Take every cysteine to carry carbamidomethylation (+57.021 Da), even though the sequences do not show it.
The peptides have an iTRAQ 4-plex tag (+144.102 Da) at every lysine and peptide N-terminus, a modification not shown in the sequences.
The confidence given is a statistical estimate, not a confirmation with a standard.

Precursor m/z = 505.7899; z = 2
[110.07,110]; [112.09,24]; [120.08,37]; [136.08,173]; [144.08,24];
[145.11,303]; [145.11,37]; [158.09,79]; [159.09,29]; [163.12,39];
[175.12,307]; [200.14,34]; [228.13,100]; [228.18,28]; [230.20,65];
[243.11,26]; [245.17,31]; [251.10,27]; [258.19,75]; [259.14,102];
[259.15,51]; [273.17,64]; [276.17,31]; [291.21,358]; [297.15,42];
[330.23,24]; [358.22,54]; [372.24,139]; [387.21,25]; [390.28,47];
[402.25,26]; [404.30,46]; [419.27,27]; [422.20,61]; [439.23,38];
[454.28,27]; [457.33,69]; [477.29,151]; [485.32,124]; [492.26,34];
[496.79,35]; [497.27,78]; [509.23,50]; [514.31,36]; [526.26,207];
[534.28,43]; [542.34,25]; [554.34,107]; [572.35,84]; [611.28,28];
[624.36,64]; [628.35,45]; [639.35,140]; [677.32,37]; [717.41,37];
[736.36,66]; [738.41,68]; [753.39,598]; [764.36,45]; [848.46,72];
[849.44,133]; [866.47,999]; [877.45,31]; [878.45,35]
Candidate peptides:
  LNISYTR [very strong]
Elemental formula: C42[13C]3H75N12[15N]O13
Error: -2.6 ppm
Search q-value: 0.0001
From protein: Methylcrotonoyl-CoA carboxylase subunit alpha, mitochondrial (Mccc1, Q99MR8)
Protein's organism: Mus musculus
Ion assignments:
- 112.09: imm. R-NH3
- 136.08: imm. Y
- 145.11: intact tag
- 158.09: y1-NH3
- 175.12: y1
- 200.14: internal NI-CO
- 228.13: internal NI
- 230.20: a1
- 251.10: internal SY
- 258.19: b1
- 259.14: y2-NH3
- 276.17: y2
- 372.24: b2
- 422.20: y3-NH3
- 439.23: y3
- 457.33: a3
- 485.32: b3
- 496.79: precursor-H2O++
- 497.27: precursor-NH3++
- 509.23: y4-NH3
- 526.26: y4
- 554.34: b4-H2O
- 572.35: b4
- 639.35: y5
- 717.41: b5-H2O
- 736.36: y6-NH3
- 753.39: y6

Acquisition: Species sampled: Mus musculus. Conditions of this sample: material: sperm; itraq mix: Cmtm4 knockout and wild type. For digestion, trypsin was used. The spectra were recorded on Q Exactive.